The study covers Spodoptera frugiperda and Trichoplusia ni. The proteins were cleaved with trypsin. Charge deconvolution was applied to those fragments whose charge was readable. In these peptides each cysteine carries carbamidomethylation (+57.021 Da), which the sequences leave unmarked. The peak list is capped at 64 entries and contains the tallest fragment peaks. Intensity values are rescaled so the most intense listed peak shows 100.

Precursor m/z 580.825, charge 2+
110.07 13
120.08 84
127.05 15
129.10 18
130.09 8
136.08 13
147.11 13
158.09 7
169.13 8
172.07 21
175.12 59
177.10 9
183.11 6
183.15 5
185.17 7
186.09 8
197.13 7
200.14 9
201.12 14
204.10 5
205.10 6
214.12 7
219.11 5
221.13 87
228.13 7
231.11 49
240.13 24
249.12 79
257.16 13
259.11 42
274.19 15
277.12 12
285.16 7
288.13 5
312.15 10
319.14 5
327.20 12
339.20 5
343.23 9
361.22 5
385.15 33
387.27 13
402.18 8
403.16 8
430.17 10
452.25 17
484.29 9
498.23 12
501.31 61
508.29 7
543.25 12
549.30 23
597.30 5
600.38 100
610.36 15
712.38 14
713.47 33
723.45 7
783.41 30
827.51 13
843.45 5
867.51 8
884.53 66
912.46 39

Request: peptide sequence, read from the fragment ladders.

Neutral precursor mass: 1159.635 Da, from m/z 580.825 at charge 2+.

y series | from C-terminus | start H2O + H+ (19.018):
y1 175.12: +156.10 = R
y2 274.19: +99.07 = V
y3 387.27: +113.08 = L/I
y4 501.31: +114.04 = N
y5 600.38: +99.07 = V
y6 713.47: +113.09 = L/I
y7 827.51: +114.04 = N
y8 884.53: +57.02 = G
Gap between the last y ion and the whole peptide (MH+): 276.11 = tentatively E + F, order unknown

From these steps alone: [276.11 Da]GNLVNLVR. Mass does not tell L from I, so L stands for either.

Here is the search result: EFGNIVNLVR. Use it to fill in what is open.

EF weighs 276.111, for the gap of 276.11.
Whole peptide: calculated 1159.635 Da, measured 1159.635.

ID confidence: 0.99
Peak assignments:
imm F	120.08
y(1)-17	158.09
internal-GN	172.07
y(1)	175.12
internal-FG-28	177.10
internal-NI-28	200.14
internal-FG	205.10
internal-VN	214.12
internal-NI	228.13
a(2)	249.12
y(2)-17	257.16
b(2)-18	259.11
y(2)	274.19
b(2)	277.12
internal-GNI	285.16
internal-FGN	319.14
internal-NIV	327.20
y(3)	387.27
b(4)-18	430.17
y(4)-17	484.29
y(4)	501.31
b(5)-18	543.25
y(5)	600.38
y(6)	713.47
y(7)	827.51
y(8)-17	867.51
y(8)	884.53